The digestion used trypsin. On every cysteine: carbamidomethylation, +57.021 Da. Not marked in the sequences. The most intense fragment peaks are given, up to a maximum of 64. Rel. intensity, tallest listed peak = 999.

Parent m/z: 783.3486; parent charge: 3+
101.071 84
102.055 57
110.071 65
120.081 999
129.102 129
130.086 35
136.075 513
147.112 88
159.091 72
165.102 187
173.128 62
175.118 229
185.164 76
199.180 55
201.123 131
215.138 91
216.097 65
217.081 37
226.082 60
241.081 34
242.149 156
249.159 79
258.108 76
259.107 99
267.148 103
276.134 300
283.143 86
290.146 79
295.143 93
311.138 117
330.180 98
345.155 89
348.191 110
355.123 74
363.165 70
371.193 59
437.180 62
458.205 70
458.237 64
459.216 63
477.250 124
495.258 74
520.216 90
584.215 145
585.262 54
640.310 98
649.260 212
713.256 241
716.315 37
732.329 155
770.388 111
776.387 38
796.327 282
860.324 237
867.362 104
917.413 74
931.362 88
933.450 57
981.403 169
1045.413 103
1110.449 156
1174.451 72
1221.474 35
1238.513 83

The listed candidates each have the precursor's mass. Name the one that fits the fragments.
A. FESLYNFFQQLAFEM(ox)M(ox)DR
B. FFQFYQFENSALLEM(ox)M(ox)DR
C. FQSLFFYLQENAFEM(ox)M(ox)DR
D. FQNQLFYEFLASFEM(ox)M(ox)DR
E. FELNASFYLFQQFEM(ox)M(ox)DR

C
Ion matches (b and y): 8 for A, 6 for B, 13 for C, 7 for D and 6 for E.

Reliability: very high, 99%
Interpreted peaks: 175.118 is y1 +R | 290.146 is y2 +D | 437.180 is y3 +M(ox) | 584.215 is y4 +M(ox) | 713.256 is y5 +E | 860.324 is y6 +F | 931.362 is y7 +A | 1045.413 is y8 +N | 1174.451 is y9 +E | 276.134 is b2 +FQ | 363.165 is b3 +S | 770.388 is b6 +LFF | 933.450 is b7 +Y | 520.216 is y4-CH4SO | 649.260 is y5-CH4SO | 796.327 is y6-CH4SO | 867.362 is y7-CH4SO | 981.403 is y8-CH4SO | 1110.449 is y9-CH4SO | 1238.513 is y10-CH4SO | 259.107 is b2-NH3 | 345.155 is b3-H2O | 458.237 is b4-H2O | 173.128 is internal SL-CO | 201.123 is internal SL | 216.097 is internal QS | 242.149 is internal LQ | 258.108 is internal QE | 267.148 is internal FF-CO | 283.143 is internal FY-CO | 295.143 is internal FF | 311.138 is internal FY | 330.180 is internal SLF-H2O | 348.191 is internal SLF | 371.193 is internal LQE | 458.205 is internal FFY | 495.258 is internal SLFF | 101.071 is immonium Q | 102.055 is immonium E | 120.081 is immonium F | 136.075 is immonium Y